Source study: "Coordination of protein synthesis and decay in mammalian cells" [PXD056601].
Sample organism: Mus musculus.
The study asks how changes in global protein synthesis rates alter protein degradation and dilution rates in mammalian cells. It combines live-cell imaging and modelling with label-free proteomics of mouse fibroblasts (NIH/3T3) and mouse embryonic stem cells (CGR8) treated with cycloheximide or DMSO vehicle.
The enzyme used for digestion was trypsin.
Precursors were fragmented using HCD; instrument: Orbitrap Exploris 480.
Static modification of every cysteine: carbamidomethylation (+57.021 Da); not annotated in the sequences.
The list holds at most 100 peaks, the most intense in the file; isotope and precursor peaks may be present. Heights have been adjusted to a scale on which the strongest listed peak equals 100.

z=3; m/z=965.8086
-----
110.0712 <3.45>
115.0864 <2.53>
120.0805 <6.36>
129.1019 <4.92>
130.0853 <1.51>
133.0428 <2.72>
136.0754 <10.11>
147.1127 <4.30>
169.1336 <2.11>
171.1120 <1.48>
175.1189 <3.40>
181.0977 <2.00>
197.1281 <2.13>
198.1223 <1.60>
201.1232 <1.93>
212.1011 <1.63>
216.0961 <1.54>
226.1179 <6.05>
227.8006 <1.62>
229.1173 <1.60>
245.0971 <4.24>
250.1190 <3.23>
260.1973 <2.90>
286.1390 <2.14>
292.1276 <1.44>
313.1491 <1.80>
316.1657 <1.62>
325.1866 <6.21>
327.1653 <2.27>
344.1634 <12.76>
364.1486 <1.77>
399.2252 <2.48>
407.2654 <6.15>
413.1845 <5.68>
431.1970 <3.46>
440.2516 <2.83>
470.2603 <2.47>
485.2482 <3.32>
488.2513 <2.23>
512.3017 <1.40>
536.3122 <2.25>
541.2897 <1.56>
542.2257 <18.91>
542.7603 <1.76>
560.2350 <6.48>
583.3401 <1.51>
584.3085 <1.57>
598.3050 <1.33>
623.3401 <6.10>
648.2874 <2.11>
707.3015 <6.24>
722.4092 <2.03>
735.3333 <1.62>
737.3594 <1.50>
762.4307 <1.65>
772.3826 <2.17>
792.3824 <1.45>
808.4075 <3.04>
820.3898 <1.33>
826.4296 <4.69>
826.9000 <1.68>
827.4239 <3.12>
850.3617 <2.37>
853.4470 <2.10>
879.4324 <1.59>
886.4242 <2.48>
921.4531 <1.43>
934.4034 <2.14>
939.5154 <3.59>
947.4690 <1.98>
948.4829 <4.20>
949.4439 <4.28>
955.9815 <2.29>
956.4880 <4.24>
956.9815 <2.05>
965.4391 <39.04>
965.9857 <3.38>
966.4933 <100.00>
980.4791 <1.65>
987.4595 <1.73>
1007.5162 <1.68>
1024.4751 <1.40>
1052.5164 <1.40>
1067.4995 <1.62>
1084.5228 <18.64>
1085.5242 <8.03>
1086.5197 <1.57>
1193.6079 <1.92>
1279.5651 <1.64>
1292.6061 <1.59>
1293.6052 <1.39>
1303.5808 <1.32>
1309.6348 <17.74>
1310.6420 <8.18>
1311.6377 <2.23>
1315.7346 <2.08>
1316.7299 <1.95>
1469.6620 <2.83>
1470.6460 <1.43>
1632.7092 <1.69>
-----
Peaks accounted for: 1084.5228 y9, 1309.6348 y11, 136.0754 Y immonium, 1310.6420 y11+i, 1085.5242 y9+i, 120.0805 F immonium, 325.1866 internal PVQ, 826.4296 b9, 939.5154 b10, 175.1189 y1, 485.2482 y3, 808.4075 b9-H2O, 1469.6620 y12, 133.0428 C(cam) immonium, 399.2252 b4, 886.4242 y7, 327.1653 internal QPT, 1311.6377 y11+2i, 488.2513 internal PVQY, 772.3826 y6, 286.1390 internal DIG, 201.1232 a2, 313.1491 internal PTN, 542.7603 y9(2+), 987.4595 y8, 1632.7092 y13, 735.3333 y12(2+), 1067.4995 y9-NH3, 229.1173 b2, 1292.6061 y11-NH3, 584.3085 y4, 1086.5197 y9+2i, 583.3401 b6, 512.3017 b5, 1293.6052 y11-NH3+i
Putative peptide: LDIGLAAGDIPVQYCPQPTNGMVYFR
Confidence in the match: 0.99
Other candidates: none
Modified residues: only the fixed ones
Precursor mass error: -1.9 ppm
Share of listed intensity explained: 29%
Bonds covered: 16 of 25
Organism: Mus musculus
Measured neutral mass: 2894.404 Da
Residues whose order the peaks leave open: L1-D2, I3-G4, A7-D9, P11-Q13, P16-Q17, G21-M22, Y24-F25